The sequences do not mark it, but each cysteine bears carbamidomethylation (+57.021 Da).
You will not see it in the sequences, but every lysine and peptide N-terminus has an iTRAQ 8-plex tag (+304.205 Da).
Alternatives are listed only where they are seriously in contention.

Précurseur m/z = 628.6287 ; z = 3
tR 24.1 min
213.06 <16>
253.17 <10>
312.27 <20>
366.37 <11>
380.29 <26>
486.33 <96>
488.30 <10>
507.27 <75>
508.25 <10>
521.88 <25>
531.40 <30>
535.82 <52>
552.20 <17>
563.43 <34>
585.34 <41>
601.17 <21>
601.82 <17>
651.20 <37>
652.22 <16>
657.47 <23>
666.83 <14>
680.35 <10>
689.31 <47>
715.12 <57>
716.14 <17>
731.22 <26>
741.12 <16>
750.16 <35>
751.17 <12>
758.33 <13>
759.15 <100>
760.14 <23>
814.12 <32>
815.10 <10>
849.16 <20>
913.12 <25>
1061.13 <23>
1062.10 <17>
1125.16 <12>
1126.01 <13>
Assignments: 759.15 is b4, 486.33 is b6 2+, 507.27 is b2, 715.12 is y5, 535.82 is b7 2+, 689.31 is y11 2+, 585.34 is b8 2+, 563.43 is y9 2+, 814.12 is y6, 380.29 is b4 2+, 731.22 is b10 2+ or a4, 913.12 is y7, 760.14 is b4 13C, 552.20 is y4, 716.14 is y5 13C, 741.12 is b4-H2O, 666.83 is b9 2+, 1125.16 is y9, 508.25 is b2 13C, 815.10 is y6 13C, 680.35 is y11-H2O 2+
Ranking:
1) SDDHPDVVYETM(ox)R, 0.99
Modified residues: oxidation on M12; Monoisotopic mass: 1882.8674 Da; Precursor mass error: -1.7 ppm; Matched intensity: 67%; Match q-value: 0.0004; Protein match: Adaptor protein, phosphotyrosine interacting with PH domain and leucine zipper 1 (Appl1, A0ABK0M7T7); Position in protein: 526-538; Precursor neutral mass: 1882.864 Da; Order taken from the database: S1-D2, D3-H4, P5-D6, E10-R13

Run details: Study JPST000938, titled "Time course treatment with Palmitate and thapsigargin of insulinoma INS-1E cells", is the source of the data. Sample origin: Rattus rattus. Experimental condition: material: INS-1E insulinoma cells; strain: INS-1E. The protease used was trypsin. Mass spectrometer: LTQ Orbitrap Velos. Fragmentation method: CID. Low-resolution MS/MS; allow 0.5 m/z on fragment masses.